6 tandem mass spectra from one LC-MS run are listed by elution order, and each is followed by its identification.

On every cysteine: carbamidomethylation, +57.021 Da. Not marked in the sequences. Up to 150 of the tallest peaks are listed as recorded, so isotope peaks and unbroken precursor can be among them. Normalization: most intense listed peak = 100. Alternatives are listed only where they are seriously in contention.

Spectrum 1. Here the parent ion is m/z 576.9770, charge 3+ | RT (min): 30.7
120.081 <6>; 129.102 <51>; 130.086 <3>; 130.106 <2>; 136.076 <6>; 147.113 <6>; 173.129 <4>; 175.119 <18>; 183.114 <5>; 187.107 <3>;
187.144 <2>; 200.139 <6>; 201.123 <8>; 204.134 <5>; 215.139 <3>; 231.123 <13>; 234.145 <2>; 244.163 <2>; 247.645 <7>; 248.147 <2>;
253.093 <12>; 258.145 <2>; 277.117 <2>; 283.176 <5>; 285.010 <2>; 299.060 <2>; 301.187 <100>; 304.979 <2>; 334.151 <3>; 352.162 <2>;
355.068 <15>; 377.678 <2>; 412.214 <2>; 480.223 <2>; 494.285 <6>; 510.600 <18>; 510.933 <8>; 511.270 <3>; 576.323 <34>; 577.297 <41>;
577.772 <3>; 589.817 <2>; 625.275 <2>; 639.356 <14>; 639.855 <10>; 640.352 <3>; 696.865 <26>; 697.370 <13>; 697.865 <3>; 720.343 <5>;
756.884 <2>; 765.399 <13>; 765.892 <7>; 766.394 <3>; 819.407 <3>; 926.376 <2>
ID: AKHDVQTIVQDYRR
Est. probability: 90%
Elemental formula: C74H121N25O23
Calculated monoisotopic mass: 1727.9067 Da
What each peak is: Imm-Y at 136.076, y1 at 175.119, b2-17 at 183.114, b2 at 200.139, y3(2+) at 247.645, y3(2+) M+1 at 248.147, internal HDV at 352.162, internal HDVQ at 480.223, y3 at 494.285, y12(3+) at 510.600, y12(3+) M+1 at 510.933, y12(3+) M+2 at 511.270, y9(2+) at 589.817, y10(2+) at 639.356, y10(2+) M+1 at 639.855, y10(2+) M+2 at 640.352, y11(2+) at 696.865, y11(2+) M+1 at 697.370, y11(2+) M+2 at 697.865, y5-17 at 720.343, y12-17(2+) at 756.884, y12(2+) at 765.399, y6-17 at 819.407

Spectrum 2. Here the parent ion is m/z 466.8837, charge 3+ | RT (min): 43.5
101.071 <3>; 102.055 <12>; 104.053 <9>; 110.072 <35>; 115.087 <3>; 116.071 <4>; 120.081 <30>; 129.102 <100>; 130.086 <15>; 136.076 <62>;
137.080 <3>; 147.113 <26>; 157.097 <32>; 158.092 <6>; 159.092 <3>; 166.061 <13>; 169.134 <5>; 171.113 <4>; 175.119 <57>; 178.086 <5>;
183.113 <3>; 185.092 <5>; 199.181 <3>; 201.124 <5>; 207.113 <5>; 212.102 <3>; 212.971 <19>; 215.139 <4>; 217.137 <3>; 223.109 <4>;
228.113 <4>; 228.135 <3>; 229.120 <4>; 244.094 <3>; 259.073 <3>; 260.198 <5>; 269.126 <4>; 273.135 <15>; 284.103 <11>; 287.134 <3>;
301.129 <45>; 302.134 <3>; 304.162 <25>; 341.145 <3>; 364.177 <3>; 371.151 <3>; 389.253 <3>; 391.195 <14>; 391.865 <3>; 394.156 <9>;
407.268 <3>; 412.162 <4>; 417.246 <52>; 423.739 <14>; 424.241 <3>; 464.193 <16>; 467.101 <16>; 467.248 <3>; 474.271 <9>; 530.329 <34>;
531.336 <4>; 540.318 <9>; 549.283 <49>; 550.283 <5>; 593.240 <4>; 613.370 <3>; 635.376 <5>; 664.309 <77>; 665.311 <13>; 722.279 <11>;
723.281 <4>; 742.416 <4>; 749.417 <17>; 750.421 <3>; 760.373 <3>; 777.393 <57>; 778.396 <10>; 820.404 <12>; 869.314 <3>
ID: YHYEEM[Oxidation]LLER
Est. probability: 99%
Elemental formula: C62H91N15O20S
Calculated monoisotopic mass: 1397.6286 Da
What each peak is: Imm-E at 102.055, Imm-M at 104.053, Imm-H at 110.072, Imm-Y at 136.076, Imm-Y M+1 at 137.080, y1-17 at 158.092, y1 at 175.119, a2 at 273.135, y2-17 at 287.134, b2 at 301.129, b2 M+1 at 302.134, y2 at 304.162, y3 at 417.246, b3 at 464.193, y4 at 530.329, y4 M+1 at 531.336, b4 at 593.240, y5-64 at 613.370, b5 at 722.279, b5 M+1 at 723.281, b6 at 869.314

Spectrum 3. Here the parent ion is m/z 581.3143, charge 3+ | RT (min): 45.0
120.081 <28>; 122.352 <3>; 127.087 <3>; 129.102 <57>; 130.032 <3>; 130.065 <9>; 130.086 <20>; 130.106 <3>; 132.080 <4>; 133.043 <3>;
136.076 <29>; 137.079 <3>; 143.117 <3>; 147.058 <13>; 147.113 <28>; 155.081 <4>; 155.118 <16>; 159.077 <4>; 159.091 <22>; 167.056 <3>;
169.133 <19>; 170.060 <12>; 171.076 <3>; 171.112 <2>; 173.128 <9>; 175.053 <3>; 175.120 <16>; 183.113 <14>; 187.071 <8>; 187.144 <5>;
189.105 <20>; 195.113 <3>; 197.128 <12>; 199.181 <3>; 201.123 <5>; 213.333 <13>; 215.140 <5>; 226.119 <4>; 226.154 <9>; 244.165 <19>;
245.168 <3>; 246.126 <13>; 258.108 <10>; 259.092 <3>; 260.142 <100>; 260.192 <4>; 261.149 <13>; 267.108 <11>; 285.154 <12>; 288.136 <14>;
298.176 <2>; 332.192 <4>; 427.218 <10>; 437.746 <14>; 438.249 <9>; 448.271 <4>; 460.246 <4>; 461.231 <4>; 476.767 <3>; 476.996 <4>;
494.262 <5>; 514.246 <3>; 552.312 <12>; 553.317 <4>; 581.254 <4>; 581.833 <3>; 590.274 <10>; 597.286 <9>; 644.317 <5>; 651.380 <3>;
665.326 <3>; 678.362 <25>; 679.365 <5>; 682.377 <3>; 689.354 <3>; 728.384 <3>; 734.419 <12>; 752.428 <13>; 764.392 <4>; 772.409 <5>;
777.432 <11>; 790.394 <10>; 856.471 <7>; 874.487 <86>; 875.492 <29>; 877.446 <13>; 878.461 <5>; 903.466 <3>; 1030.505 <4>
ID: KTGPPAVTLSTVEEANK
Est. probability: 90%
Elemental formula: C75H128N20O27
Calculated monoisotopic mass: 1740.9258 Da
What each peak is: y1-18 at 129.102, y1-17 at 130.086, y1 at 147.113, y3 at 332.192, y4 at 461.231, b6 at 552.312, b6 M+1 at 553.317, y5 at 590.274, b7 at 651.380, y14(2+) at 728.384, b8-18 at 734.419, b8 at 752.428, y7 at 790.394

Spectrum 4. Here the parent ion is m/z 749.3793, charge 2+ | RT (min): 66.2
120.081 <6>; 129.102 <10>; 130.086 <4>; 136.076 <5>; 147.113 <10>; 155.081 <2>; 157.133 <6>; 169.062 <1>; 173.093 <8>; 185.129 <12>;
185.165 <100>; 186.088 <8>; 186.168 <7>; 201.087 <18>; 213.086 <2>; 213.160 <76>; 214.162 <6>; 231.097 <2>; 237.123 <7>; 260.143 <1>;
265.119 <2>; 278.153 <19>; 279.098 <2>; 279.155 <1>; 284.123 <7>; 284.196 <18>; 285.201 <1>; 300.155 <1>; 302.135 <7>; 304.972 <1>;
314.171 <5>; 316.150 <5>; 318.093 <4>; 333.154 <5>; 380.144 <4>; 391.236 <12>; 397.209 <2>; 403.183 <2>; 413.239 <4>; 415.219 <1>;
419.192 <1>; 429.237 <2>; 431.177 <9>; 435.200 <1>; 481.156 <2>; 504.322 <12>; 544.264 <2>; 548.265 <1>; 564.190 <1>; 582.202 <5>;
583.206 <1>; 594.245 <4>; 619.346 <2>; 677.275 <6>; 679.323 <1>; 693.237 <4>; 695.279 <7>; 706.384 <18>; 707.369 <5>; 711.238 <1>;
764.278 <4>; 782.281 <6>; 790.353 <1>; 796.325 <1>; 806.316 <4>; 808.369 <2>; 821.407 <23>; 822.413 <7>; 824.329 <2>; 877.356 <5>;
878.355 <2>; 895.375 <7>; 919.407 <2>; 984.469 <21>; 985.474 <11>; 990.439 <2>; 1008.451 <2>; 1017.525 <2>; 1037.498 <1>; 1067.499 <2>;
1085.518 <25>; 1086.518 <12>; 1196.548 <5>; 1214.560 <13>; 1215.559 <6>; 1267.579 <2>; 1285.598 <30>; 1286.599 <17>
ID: VLAETYDSDLIMK
Est. probability: 99%
Elemental formula: C66H108N14O23S
Calculated monoisotopic mass: 1496.7432 Da
What each peak is: y1-18 at 129.102, y1-17 at 130.086, Imm-Y at 136.076, y1 at 147.113, internal LA-28 at 157.133, internal AE-28 at 173.093, internal LA at 185.129, a2 at 185.165, a2 M+1 at 186.168, internal AE at 201.087, internal ET-18 at 213.086, b2 at 213.160, b2 M+1 at 214.162, internal ET at 231.097, internal TY-28 at 237.123, y2-18 at 260.143, internal TY at 265.119, y2 at 278.153, internal YD at 279.098, y2 M+1 at 279.155, internal AET-18 at 284.123, b3 at 284.196, b3 M+1 at 285.201, internal AET at 302.135, internal LAE at 314.171, internal SDL at 316.150, internal DSD at 318.093, internal TYD at 380.144, y3 at 391.236, b4 at 413.239, internal LAET at 415.219, internal SDLI at 429.237, internal DSDL at 431.177, internal YDSD at 481.156, y4 at 504.322, y5 at 619.346, y6 at 706.384, y7 at 821.407, y7 M+1 at 822.413, y8 at 984.469, y8 M+1 at 985.474, y9-18 at 1067.499, y9 at 1085.518, y9 M+1 at 1086.518, y10-18 at 1196.548, y10 at 1214.560, y10 M+1 at 1215.559, y11-18 at 1267.579, y11 at 1285.598, y11 M+1 at 1286.599

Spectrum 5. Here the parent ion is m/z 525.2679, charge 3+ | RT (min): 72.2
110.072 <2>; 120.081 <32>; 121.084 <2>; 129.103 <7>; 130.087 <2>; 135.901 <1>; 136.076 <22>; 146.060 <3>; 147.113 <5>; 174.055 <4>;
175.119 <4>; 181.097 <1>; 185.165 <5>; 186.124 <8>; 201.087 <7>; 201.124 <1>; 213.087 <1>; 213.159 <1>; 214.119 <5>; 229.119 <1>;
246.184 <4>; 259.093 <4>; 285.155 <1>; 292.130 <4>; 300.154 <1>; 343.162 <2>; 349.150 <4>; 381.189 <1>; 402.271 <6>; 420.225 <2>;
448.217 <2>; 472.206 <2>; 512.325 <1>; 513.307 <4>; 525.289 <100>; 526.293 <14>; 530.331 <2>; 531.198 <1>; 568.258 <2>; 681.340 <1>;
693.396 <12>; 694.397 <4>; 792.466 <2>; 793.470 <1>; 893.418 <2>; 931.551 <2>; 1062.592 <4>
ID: NVEEYFVYQGVVK
Est. probability: 99%
Elemental formula: C74H108N16O22
Calculated monoisotopic mass: 1572.7824 Da
What each peak is: Imm-F at 120.081, Imm-F M+1 at 121.084, y1-18 at 129.103, y1-17 at 130.087, Imm-Y at 136.076, y1 at 147.113, a2 at 186.124, internal VE-28 at 201.124, b2 at 214.119, internal VE at 229.119, y2 at 246.184, internal EE at 259.093, internal QGV at 285.155, internal YQ at 292.130, b3 at 343.162, internal YQG at 349.150, y4 at 402.271, b4 at 472.206, y5-17 at 513.307, y5 at 530.331, y6 at 693.396, y6 M+1 at 694.397, y7 at 792.466, y7 M+1 at 793.470

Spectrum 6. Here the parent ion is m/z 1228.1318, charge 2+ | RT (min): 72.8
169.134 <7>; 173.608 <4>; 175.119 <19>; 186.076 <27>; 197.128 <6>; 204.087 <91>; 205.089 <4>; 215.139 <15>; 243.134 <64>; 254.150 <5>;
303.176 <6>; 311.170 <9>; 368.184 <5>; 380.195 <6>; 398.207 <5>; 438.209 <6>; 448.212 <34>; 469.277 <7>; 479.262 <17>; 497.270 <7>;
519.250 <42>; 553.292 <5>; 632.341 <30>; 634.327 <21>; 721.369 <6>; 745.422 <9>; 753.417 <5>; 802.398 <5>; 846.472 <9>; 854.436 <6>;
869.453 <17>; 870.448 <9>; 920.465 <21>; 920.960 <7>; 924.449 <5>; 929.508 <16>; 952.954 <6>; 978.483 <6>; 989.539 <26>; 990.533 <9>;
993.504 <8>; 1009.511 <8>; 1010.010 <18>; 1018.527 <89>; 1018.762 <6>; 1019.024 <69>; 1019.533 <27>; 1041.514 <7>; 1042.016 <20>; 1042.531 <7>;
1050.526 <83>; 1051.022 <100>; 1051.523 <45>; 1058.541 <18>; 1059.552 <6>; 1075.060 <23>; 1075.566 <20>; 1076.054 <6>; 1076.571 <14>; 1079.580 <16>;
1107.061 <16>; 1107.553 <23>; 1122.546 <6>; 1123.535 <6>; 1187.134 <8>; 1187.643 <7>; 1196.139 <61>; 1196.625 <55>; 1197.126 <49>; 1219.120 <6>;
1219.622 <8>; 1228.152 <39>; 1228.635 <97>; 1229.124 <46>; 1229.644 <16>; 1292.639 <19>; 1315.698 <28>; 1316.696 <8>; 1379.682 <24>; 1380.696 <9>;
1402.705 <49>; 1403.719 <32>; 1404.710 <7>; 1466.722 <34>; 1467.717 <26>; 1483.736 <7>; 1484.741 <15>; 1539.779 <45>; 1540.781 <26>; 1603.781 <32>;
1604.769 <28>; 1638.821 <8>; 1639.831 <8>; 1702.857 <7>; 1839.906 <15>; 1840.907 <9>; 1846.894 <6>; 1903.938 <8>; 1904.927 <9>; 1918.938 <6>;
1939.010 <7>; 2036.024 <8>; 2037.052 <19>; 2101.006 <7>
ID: LEIPVGGSVHSSGIEM[Oxidation]TLLAGSER
Est. probability: 99%
Elemental formula: C104H175N29O37S
Calculated monoisotopic mass: 2454.2424 Da
What each peak is: internal PV-28 at 169.134, y1 at 175.119, internal PV at 197.128, a2 at 215.139, b2 at 243.134, internal PVG at 254.150, internal PVGG at 311.170, internal PVGGS at 398.207, y4 at 448.212, internal PVGGSV at 497.270, y5 at 519.250, y6 at 632.341, y7 at 745.422, b8 at 753.417, y15(2+) at 802.398, y8 at 846.472, y9-64 at 929.508, b10 at 989.539, y9 at 993.504, y21-64(2+) at 1018.527, y21-64(2+) M+1 at 1019.024, y21-64(2+) M+2 at 1019.533, y21-18(2+) at 1041.514, y21-17(2+) at 1042.016, y21(2+) at 1050.526, y21(2+) M+1 at 1051.022, y21(2+) M+2 at 1051.523, y22-64(2+) at 1075.060, y22-64(2+) M+1 at 1075.566, y22(2+) at 1107.061, y22(2+) M+1 at 1107.553, y10 at 1122.546, precursor-18(2+) at 1219.120, precursor-18(2+) M+1 at 1219.622, y12 at 1292.639, b14-18 at 1315.698, b14-18 M+1 at 1316.696, y13 at 1379.682, y13 M+1 at 1380.696, y14 at 1466.722, y14 M+1 at 1467.717, y15-64 at 1539.779, y15-64 M+1 at 1540.781, y15 at 1603.781, y16 at 1702.857, y18 at 1846.894, y19 at 1903.938, y19 M+1 at 1904.927

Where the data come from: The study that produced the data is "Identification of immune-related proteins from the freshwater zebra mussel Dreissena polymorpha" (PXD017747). The sample was obtained from Dreissena polymorpha. Proteins were digested with trypsin. Acquired on Q Exactive HF.